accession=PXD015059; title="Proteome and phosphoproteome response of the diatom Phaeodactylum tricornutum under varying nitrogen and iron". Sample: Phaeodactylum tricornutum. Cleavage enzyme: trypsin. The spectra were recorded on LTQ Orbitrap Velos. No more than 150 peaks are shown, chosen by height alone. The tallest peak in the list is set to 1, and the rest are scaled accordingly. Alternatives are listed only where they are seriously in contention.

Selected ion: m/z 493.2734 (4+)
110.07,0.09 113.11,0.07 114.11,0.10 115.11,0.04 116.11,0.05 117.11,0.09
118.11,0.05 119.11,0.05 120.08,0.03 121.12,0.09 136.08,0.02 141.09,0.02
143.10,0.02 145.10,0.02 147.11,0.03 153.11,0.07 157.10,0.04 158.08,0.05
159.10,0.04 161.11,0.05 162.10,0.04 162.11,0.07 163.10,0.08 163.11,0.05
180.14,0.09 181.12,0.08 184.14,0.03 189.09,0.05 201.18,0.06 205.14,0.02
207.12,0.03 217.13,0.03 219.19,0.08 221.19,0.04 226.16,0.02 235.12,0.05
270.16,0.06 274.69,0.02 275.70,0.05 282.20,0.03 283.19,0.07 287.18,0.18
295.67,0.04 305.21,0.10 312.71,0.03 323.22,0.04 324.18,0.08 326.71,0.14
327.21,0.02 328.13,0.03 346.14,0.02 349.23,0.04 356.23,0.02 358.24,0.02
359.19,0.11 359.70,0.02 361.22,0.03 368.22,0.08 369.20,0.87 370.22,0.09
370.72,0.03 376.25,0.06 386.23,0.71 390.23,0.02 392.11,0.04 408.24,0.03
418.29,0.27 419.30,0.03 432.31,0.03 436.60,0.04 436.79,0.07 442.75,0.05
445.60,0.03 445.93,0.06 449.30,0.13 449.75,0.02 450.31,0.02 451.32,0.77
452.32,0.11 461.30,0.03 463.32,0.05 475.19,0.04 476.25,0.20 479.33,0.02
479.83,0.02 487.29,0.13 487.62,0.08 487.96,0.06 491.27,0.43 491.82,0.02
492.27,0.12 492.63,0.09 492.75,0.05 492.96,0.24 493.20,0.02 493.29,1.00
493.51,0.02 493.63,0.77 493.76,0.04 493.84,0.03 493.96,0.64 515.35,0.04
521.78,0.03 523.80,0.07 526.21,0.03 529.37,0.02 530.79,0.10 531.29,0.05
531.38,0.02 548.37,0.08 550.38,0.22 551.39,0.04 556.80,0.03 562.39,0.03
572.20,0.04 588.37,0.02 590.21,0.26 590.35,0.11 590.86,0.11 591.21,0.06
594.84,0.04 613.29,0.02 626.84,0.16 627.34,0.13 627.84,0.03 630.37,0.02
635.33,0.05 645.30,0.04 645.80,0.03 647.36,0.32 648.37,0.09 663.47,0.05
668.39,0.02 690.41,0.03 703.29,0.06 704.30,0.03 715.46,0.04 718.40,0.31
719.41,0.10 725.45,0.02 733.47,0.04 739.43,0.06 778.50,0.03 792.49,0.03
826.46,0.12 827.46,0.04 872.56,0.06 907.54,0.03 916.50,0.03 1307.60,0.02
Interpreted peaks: 113.11 is tag reporter, 114.11 is tag reporter, 115.11 is tag reporter, 116.11 is tag reporter, 117.11 is tag reporter, 118.11 is tag reporter, 119.11 is tag reporter, 121.12 is tag reporter, 226.16 is y(1)^2+, 275.70 is y(2)^2+, 305.21 is cleaved tag, 328.13 is int(PTM[+15.9949]-H2O), 346.14 is int(PTM[+15.9949]), 376.25 is b(1), 392.11 is int(M[+15.9949]Q[+0.9840]D), 451.32 is y(1), 452.32 is y(1) isotope, 475.19 is int(PTM[+15.9949]Q[+0.9840]), 491.27 is b(2), 550.38 is y(2), 551.39 is y(2) isotope, 590.21 is int(PTM[+15.9949]Q[+0.9840]D), 590.35 is b(3), 591.21 is int(PTM[+15.9949]Q[+0.9840]D) isotope, 594.84 is y(8)-CH4SO^2+, 626.84 is y(8)^2+, 627.34 is y(8)^2+ isotope, 627.84 is y(8)^2+ 2nd isotope, 647.36 is b(4), 648.37 is b(4) isotope, 663.47 is y(3), 690.41 is a(5), 703.29 is int(PTM[+15.9949]Q[+0.9840]DL), 704.30 is int(PTM[+15.9949]Q[+0.9840]DL) isotope, 718.40 is b(5), 719.41 is b(5) isotope, 778.50 is y(4), 907.54 is y(5), 916.50 is b(7), 1307.60 is b(10)
Ranked matches:
- [+304.2054]-ADVGAPTM[+15.9949]Q[+0.9840]DLVK[+304.2054], 0.95
Molecular formula: C71[13C]14H144N20[15N]2O28S
Backbone bonds with an ion: 11 of 12